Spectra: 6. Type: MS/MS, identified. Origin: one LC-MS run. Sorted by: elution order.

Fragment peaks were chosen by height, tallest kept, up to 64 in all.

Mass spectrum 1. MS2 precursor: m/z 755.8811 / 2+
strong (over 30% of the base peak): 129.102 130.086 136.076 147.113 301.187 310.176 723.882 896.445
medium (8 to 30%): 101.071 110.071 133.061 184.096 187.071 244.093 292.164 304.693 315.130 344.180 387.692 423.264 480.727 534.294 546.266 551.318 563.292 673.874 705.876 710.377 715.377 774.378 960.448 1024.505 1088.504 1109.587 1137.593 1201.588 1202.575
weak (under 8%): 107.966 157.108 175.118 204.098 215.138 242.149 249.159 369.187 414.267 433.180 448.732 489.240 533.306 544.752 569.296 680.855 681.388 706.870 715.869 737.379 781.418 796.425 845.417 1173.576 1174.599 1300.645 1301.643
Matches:
1) RM(+15.99)ELK(+100.02)ADQLYK (99%)
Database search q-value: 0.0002
Order not shown by the fragments: R1-E3
What each peak is: 101.071 [immonium Q] | 129.102 [y1-H2O] | 130.086 [y1-NH3] | 136.076 [immonium Y] | 147.113 [y1] | 187.071 [internal AD] | 242.149 [internal QL] | 244.093 [internal DQ] | 292.164 [y2-H2O] | 310.176 [y2] | 315.130 [internal ADQ] | 369.187 [b3-CH4SO] | 387.692 [b5++] | 423.264 [y3] | 433.180 [b3] | 480.727 [b7++] | 533.306 [y4-H2O] | 534.294 [y4-NH3] | 544.752 [b8++] | 546.266 [b4] | 551.318 [y4] | 710.377 [b5-CH4SO] | 723.882 [p-CH4SO++] | 737.379 [y6] | 774.378 [b5] | 781.418 [b6-CH4SO] | 845.417 [b6] | 896.445 [b7-CH4SO] | 960.448 [b7] | 1024.505 [b8-CH4SO] | 1088.504 [b8] | 1137.593 [b9-CH4SO] | 1201.588 [b9] | 1300.645 [b10-CH4SO] | 1301.643 [b10-CH4SO isotope]

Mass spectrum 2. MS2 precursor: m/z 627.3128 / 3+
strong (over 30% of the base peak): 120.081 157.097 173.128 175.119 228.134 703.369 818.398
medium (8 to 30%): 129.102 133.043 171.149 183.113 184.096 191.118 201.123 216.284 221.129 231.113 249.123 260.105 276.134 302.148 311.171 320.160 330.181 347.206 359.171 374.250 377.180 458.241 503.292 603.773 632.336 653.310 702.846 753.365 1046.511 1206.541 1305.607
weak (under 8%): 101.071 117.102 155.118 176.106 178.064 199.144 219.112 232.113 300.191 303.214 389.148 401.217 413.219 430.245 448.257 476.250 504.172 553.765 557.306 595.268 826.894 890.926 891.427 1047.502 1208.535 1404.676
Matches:
1) VGAFTVVC(+57.02)K(+100.02)DAEEAKR (99%)
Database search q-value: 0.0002
Source protein: Aspartate aminotransferase, mitochondrial (Got2, P05202)
Position in protein: 288-303
Protein's organism: Mus musculus
Order not shown by the fragments: none
What each peak is: 120.081 [immonium F] | 129.102 [a2] | 133.043 [immonium C(cam)] | 157.097 [b2] | 171.149 [internal VV-CO] | 173.128 [internal TV-CO] | 175.119 [y1] | 183.113 [internal TV-H2O] | 191.118 [internal AF-CO] | 199.144 [internal VV] | 201.123 [internal TV] | 219.112 [internal AF] | 221.129 [internal FT-CO] | 228.134 [b3] | 231.113 [internal FT-H2O] | 232.113 [internal VC(+57.02)-CO] | 249.123 [internal FT] | 260.105 [internal VC(+57.02)] | 276.134 [internal GAF] | 300.191 [internal TVV] | 302.148 [internal AFT-H2O] | 303.214 [y2] | 320.160 [internal AFT] | 374.250 [y3] | 377.180 [internal GAFT] | 389.148 [internal C(+57.02)K(+100.02)] | 448.257 [a5] | 458.241 [b5-H2O] | 476.250 [b5] | 503.292 [y4] | 504.172 [internal C(+57.02)K(+100.02)D] | 557.306 [b6-H2O] | 603.773 [y9++] | 632.336 [y5] | 653.310 [y10++] | 702.846 [y11++] | 703.369 [y6] | 753.365 [y12++] | 818.398 [y7] | 826.894 [y13++] | 890.926 [y15++] | 891.427 [y15++ isotope] | 1046.511 [y8] | 1206.541 [y9] | 1305.607 [y10] | 1404.676 [y11]

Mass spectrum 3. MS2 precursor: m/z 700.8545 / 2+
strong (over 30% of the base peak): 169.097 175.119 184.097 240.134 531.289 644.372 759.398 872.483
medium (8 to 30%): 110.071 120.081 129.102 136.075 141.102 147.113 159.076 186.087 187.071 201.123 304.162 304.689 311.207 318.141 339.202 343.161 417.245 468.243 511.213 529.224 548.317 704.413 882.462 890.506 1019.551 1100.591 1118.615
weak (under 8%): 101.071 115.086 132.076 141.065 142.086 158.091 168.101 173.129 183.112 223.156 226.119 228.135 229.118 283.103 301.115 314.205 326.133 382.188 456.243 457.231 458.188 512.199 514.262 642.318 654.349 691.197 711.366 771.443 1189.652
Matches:
1) ADNK(+100.02)LDINLER (99%)
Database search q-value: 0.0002
Source protein: Coiled-coil domain-containing protein 90B, mitochondrial (Ccdc90b, Q8C3X2)
Position in protein: 164-174
Protein's organism: Mus musculus
Order not shown by the fragments: A1-D2
What each peak is: 158.091 [y1-NH3] | 159.076 [a2] | 175.119 [y1] | 187.071 [b2] | 283.103 [b3-H2O] | 301.115 [b3] | 304.162 [y2] | 343.161 [internal DIN] | 417.245 [y3] | 456.243 [internal NK(+100.02)L] | 457.231 [internal K(+100.02)LD] | 458.188 [internal DNK(+100.02)] | 511.213 [b4-H2O] | 512.199 [b4-NH3] | 514.262 [y4-NH3] | 529.224 [b4] | 531.289 [y4] | 644.372 [y5] | 759.398 [y6] | 872.483 [y7] | 1100.591 [y8]

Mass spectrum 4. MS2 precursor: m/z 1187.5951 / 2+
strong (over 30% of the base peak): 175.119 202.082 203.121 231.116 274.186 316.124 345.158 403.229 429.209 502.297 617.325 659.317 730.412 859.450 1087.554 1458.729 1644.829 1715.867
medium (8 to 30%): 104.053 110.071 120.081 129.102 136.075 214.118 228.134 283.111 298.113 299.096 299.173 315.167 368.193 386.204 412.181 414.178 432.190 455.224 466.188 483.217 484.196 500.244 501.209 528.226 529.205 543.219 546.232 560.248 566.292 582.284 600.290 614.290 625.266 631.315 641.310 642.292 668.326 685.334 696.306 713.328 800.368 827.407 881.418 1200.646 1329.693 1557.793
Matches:
1) MVNSNLASVEELK(+100.02)EIDVEVR (99%)
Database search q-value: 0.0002
Source protein: Pyruvate dehydrogenase E1 component subunit alpha, somatic form, mitochondrial (Pdha1, P35486)
Position in protein: 324-343
Protein's organism: Mus musculus
Order not shown by the fragments: M1-V2
What each peak is: 104.053 [immonium M] | 175.119 [y1] | 202.082 [internal NS] | 203.121 [a2] | 214.118 [internal VN] | 228.134 [internal NL] | 231.116 [b2] | 274.186 [y2] | 298.113 [internal NSN-H2O] | 299.173 [internal NLA] | 315.167 [internal SNL] | 316.124 [internal NSN] | 345.158 [b3] | 386.204 [y3-NH3] | 403.229 [y3] | 414.178 [b4-H2O] | 429.209 [internal NSNL] | 432.190 [b4] | 502.297 [y4] | 528.226 [b5-H2O] | 529.205 [b5-NH3] | 546.232 [b5] | 600.290 [internal EELK(+100.02)] | 617.325 [y5] | 641.310 [b6-H2O] | 642.292 [b6-NH3] | 659.317 [b6] | 713.328 [b7-NH3] | 730.412 [y6] | 859.450 [y7] | 1087.554 [y8] | 1200.646 [y9] | 1329.693 [y10] | 1458.729 [y11] | 1557.793 [y12] | 1644.829 [y13] | 1715.867 [y14]

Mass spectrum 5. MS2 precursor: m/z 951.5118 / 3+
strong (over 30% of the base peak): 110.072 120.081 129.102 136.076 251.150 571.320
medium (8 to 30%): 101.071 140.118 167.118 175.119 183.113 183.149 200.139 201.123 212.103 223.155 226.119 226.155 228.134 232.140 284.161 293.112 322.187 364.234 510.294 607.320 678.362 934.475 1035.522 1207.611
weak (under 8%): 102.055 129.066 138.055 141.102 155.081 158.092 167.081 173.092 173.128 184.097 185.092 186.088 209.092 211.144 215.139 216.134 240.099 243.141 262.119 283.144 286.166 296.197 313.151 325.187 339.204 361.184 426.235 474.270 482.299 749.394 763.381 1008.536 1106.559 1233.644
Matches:
1) LEGPLPASGVSPGAIVTVTATGQAAGK(+100.02)FR (90%)
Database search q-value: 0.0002
Source protein: Iron-sulfur cluster assembly factor IBA57, mitochondrial (Iba57, Q8CAK1)
Position in protein: 285-313
Protein's organism: Mus musculus
Order not shown by the fragments: L1-L5, P6-S11, P12-A14, I15-V18, G22-Q23, G26-K27
What each peak is: 101.071 [immonium Q] | 102.055 [immonium E] | 120.081 [immonium F] | 158.092 [y1-NH3] | 175.119 [y1] | 215.139 [a2] | 226.119 [internal PGA] | 284.161 [internal VSP] | 313.151 [internal PASG] | 322.187 [y2] | 339.204 [internal PGAI] | 482.299 [a5] | 510.294 [b5] | 607.320 [y4] | 678.362 [y5] | 749.394 [y6] | 934.475 [y8] | 1008.536 [b11] | 1035.522 [y9] | 1106.559 [y10] | 1207.611 [y11] | 1233.644 [b14]

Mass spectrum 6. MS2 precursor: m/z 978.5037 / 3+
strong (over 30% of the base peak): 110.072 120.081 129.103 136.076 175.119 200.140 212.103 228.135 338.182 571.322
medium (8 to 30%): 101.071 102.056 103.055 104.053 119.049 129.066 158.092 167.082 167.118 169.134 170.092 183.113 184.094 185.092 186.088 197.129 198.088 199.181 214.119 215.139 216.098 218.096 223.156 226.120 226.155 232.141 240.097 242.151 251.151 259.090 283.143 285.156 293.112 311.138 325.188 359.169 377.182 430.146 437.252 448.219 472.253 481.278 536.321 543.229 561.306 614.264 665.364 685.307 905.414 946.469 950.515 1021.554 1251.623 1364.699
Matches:
1) ASAFALQEQPVVNAVIDDATK(+100.02)EVVYR (90%)
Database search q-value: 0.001
Source protein: Dihydrolipoyllysine-residue succinyltransferase component of 2-oxoglutarate dehydrogenase complex, mitochondrial (Dlst, Q9D2G2)
Position in protein: 288-313
Protein's organism: Mus musculus
Order not shown by the fragments: A1-F4, Q7-Q9, P10-K21
What each peak is: 101.071 [immonium Q] | 102.056 [immonium E] | 120.081 [immonium F] | 136.076 [immonium Y] | 158.092 [y1-NH3] | 175.119 [y1] | 212.103 [b3-H2O] | 285.156 [internal VNA] | 325.188 [internal QPV] | 338.182 [y2] | 359.169 [b4-H2O] | 377.182 [b4] | 437.252 [y3] | 448.219 [b5] | 481.278 [internal PVVNA] | 536.321 [y4] | 561.306 [b6] | 665.364 [y5] | 946.469 [b9]

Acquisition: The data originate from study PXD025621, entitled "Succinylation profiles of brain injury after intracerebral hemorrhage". The sample under study is from Mus musculus. The study asks how lysine succinylation of brain proteins changes after intracerebral hemorrhage in mice. Hemorrhage was induced by collagenase injection into the left striatum, with saline-injected sham controls. Brain tissue was taken 3 days later for label-free quantitative succinylproteomics, with three biological replicates per group. Brain tissue lysed in urea buffer with nicotinamide and trichostatin A, trypsin-digested, succinyllysine peptides enriched with antibody beads, C18 ZipTip desalting; EASY-nLC 1200 reverse-phase gradient, Q Exactive HF(-X) data-dependent HCD, label-free quantification. Recorded for this sample: strain: C57BL/6; material: brain tissue; treatment: sham (saline injection); time: 3 days after surgery; extract: succinyllysine-enriched peptides. enzyme=trypsin. Run on Q Exactive HF, fragmented with HCD.